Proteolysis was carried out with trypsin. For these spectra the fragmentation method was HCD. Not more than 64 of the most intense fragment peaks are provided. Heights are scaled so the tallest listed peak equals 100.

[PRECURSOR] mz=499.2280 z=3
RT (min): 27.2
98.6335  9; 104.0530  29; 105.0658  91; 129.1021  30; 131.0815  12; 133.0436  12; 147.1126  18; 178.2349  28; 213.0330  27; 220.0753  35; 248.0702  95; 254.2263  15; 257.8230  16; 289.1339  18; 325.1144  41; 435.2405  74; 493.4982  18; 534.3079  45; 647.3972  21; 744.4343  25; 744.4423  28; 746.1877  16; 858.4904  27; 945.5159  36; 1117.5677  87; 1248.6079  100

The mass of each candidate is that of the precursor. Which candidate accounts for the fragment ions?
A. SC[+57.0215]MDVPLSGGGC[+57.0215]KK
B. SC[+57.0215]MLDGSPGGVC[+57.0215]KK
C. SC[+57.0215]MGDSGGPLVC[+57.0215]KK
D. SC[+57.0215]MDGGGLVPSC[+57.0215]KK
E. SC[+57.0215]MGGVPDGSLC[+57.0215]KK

(C)
Looking at matched b and y ions, we get 5 for A, 6 for B, 10 for C, 6 for D and 5 for E.

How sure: firm, 99%
Peaks accounted for: y1 at 147.11, y3 at 435.24, y4 at 534.31, y5 at 647.40, y6 at 744.44, y8 at 858.49, y9 at 945.52, y11 at 1117.57, y12 at 1248.61, b2 at 248.07, y1-H2O at 129.10, a2 at 220.08, int C[+57.0215]K at 289.13, imm(M) at 104.05, imm(C(cam)) at 133.04